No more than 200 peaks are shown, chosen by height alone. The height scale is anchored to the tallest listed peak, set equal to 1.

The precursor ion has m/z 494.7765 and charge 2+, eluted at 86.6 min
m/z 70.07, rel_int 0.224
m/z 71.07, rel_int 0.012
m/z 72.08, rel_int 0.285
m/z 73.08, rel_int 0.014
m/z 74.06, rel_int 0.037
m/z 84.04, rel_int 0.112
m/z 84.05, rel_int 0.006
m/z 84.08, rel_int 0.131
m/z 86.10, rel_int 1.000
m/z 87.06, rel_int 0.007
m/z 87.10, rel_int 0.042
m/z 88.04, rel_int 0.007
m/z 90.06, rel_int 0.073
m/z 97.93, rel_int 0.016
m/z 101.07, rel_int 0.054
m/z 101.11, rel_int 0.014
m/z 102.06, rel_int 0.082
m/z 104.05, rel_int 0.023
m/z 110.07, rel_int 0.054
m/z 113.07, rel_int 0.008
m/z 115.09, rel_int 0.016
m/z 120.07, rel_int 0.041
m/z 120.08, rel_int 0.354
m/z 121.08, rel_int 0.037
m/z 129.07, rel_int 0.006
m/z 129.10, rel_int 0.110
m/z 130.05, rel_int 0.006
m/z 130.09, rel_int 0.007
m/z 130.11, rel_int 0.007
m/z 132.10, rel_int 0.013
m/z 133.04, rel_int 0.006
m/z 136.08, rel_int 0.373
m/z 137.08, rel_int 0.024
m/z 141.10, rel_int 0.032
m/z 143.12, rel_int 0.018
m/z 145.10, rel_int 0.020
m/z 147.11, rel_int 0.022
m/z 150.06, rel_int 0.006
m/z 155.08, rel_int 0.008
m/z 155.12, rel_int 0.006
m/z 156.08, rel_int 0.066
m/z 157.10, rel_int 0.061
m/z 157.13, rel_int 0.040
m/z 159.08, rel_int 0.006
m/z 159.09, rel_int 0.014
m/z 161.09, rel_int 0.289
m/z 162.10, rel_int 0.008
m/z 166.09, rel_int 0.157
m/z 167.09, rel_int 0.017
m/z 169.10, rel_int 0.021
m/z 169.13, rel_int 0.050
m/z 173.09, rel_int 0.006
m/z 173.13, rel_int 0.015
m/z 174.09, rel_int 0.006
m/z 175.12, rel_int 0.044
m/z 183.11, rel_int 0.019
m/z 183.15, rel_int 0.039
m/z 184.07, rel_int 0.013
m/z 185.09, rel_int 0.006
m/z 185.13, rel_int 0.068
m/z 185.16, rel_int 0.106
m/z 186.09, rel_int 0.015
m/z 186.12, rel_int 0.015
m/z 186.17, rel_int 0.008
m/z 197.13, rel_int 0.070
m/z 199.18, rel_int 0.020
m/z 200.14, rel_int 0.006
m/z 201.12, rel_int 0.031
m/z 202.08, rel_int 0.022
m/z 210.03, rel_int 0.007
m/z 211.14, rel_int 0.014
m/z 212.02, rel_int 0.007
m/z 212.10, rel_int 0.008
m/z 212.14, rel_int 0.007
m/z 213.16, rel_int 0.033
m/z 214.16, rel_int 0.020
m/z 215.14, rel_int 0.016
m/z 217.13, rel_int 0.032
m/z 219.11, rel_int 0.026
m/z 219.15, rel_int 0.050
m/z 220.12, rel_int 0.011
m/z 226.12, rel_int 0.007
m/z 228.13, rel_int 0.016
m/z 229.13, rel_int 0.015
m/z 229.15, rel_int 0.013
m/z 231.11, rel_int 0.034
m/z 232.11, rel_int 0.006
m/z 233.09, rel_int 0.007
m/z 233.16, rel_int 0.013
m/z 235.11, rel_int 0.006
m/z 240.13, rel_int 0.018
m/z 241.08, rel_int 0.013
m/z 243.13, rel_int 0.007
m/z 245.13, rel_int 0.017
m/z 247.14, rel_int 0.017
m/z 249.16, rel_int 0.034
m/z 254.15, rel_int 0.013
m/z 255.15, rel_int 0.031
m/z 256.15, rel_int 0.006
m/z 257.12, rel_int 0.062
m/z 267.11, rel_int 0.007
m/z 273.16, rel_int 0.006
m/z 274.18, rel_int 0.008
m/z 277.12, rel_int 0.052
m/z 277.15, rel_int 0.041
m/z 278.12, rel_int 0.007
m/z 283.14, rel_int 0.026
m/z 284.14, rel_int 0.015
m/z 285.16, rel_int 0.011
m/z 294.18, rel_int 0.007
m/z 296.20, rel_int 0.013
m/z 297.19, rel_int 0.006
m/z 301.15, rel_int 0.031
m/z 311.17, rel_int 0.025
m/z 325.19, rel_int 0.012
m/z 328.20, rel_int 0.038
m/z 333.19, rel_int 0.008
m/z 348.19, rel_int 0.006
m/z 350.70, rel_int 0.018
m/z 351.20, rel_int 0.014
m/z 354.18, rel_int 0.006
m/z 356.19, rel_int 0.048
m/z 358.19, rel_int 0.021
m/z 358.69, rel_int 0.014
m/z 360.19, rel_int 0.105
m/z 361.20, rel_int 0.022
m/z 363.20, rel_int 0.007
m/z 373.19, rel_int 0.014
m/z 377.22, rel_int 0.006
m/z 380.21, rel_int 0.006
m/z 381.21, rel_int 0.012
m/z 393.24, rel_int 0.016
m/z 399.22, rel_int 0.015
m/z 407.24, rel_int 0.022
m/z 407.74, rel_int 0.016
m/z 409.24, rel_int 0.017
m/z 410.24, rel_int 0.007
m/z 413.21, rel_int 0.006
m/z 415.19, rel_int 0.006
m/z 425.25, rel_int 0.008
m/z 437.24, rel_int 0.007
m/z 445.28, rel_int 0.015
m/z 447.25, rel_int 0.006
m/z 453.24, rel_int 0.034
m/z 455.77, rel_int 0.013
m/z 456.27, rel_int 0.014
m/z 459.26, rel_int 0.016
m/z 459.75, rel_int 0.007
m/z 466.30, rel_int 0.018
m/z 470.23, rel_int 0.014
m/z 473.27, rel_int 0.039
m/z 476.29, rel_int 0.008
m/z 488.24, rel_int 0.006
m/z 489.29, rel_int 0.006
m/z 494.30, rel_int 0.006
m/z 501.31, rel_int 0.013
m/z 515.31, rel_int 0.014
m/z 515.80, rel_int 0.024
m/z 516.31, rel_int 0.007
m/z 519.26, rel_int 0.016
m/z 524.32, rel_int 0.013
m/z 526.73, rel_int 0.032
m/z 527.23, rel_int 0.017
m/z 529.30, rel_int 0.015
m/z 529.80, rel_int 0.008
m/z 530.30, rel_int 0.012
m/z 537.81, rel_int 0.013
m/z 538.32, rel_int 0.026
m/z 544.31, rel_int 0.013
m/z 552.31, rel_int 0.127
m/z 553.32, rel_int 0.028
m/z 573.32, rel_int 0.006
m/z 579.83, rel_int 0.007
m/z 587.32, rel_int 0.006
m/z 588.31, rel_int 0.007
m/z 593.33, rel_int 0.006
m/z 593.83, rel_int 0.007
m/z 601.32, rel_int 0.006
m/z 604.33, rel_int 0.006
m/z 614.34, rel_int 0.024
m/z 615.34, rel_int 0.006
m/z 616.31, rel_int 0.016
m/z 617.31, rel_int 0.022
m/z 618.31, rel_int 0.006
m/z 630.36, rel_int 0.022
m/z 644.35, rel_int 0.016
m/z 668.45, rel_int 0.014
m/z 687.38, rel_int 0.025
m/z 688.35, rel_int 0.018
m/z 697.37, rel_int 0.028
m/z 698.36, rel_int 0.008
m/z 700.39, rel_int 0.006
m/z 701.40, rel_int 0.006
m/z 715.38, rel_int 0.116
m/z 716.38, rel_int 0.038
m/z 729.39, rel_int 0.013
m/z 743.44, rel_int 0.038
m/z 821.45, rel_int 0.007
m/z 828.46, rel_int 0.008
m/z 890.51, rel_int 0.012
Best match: VGAGAPVYLAA
Chance of being right: 99%
PTMs: none
Chemical formula: C46H73N11O13
Calculated mass: 987.5389 Da
Error: -0.5 ppm
Bond coverage: 9 of 10
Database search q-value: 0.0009
Neutral mass: 987.538 Da
Termini: one end was not made by the enzyme
Labelled peaks: 90.06 [y1] | 161.09 [y2] | 274.18 [y3] | 437.24 [y4] | 157.10 [b2] | 228.13 [b3] | 285.16 [b4] | 356.19 [b5] | 453.24 [b6] | 552.31 [b7] | 715.38 [b8] | 828.46 [b9] | 697.37 [b8-H2O] | 129.10 [a2] | 200.14 [a3] | 328.20 [a5] | 524.32 [a7] | 687.38 [a8] | 101.07 [int(GA-CO)] | 129.07 [int(GA)] | 141.10 [int(AP-CO)] | 157.13 [int(LA-CO)] | 169.10 [int(AP)] | 169.13 [int(PV-CO)] | 185.13 [int(LA)] | 186.09 [int(GAG)] | 197.13 [int(PV)] | 226.12 [int(GAP)] | 249.16 [int(YL-CO)] | 257.12 [int(GAGA)] | 277.15 [int(YL)] | 325.19 [int(GAPV)] | 348.19 [int(YLA)] | 360.19 [int(PVY)] | 473.27 [int(PVYL)] | 544.31 [int(PVYLA)] | 70.07 [P immonium] | 72.08 [V immonium] | 86.10 [L/I immonium] | 136.08 [Y immonium] | 71.07 [P immonium M+1] | 73.08 [V immonium M+1] | 87.10 [L/I immonium M+1] | 130.11 [a2 M+1] | 137.08 [Y immonium M+1] | 162.10 [y2 M+1] | 361.20 [int(PVY) M+1] | 553.32 [b7 M+1] | 716.38 [b8 M+1]

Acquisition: Organism of origin: Nematostella vectensis. enzyme=trypsin. The spectra come from Q Exactive, and fragmentation was by HCD.